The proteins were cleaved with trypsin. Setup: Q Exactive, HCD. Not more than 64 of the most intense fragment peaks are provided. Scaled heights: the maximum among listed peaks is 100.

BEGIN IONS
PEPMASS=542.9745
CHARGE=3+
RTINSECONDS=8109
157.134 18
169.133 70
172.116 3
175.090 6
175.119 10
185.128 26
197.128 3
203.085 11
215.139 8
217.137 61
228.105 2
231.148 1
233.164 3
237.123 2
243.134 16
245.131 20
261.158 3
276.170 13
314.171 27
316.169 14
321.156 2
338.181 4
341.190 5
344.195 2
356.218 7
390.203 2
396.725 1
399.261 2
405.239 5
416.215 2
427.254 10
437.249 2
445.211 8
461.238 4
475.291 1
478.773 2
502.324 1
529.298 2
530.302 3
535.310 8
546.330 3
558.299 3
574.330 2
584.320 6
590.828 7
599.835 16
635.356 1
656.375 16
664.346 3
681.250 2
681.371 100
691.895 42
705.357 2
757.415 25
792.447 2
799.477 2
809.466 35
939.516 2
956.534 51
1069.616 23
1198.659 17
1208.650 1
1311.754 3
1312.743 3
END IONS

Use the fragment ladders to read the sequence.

Charge 3+ and m/z 542.9745 put the neutral mass of the precursor at 1625.902 Da.

y-ion series, C-terminus onward, starting at 19.018 (water plus a proton):
y1 175.119: +156.101 = R
y2 338.181: +163.062 = Y
y3 437.249: +99.068 = V
y4 584.320: +147.071 = F
y5 681.371: +97.051 = P
y6 809.466: +128.095 = K
y7 956.534: +147.068 = F
y8 1069.616: +113.082 = L/I
y9 1198.659: +129.043 = E
y10 1311.754: +113.095 = L/I
MH+ minus the last y ion: 315.15 = residues left unassigned

We read the b series from the N-terminus, starting from a proton (1.007):
b2 245.131: +244.124 = a gap that may be F + P, or L/I + M (this step gives no order)
b3 316.169: +71.038 = A
b5 558.299: +242.130 = a gap that may be E + L/I, or K + N (this step gives no order)

Reading, N- to C-terminus: <244.124>ALELFKPFVYR (unresolved stretches are given as masses). Each L may be isoleucine.

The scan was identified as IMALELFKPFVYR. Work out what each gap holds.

- IM: calculated 244.125, observed 244.124
Whole peptide: calculated 1625.900 Da, measured 1625.902.

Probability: 0.99
Fragment annotation: 681.371 (y5) | 217.137 (a2) | 956.534 (y7) | 691.895 (y11(2+)) | 809.466 (y6) | 314.171 (internal ALE) | 185.128 (internal AL) | 757.415 (y12(2+)) | 1069.616 (y8) | 245.131 (b2) | 157.134 (internal AL-28) | 1198.659 (y9) | 656.375 (y10(2+)) | 243.134 (internal LE) | 599.835 (y9(2+)) | 316.169 (b3) | 276.170 (internal FK) | 203.085 (internal MA) | 175.119 (y1) | 427.254 (internal ALEL) | 535.310 (y8(2+)) | 445.211 (internal MALE) | 215.139 (internal LE-28) | 590.828 (y9-18(2+)) | 356.218 (internal LEL) | 175.090 (internal MA-28) | 584.320 (y4) | 405.239 (y6(2+)) | 341.190 (y5(2+)) | 338.181 (y2) | 664.346 (y5-17) | 558.299 (b5) | 233.164 (internal LF-28) | 261.158 (internal LF) | 530.302 (a5) | 1311.754 (y10) | 478.773 (y7(2+)) | 321.156 (y2-17) | 390.203 (internal ELF) | 792.447 (y6-17) | 437.249 (y3) | 939.516 (y7-17) | 344.195 (internal PFV) | 396.725 (y6-17(2+))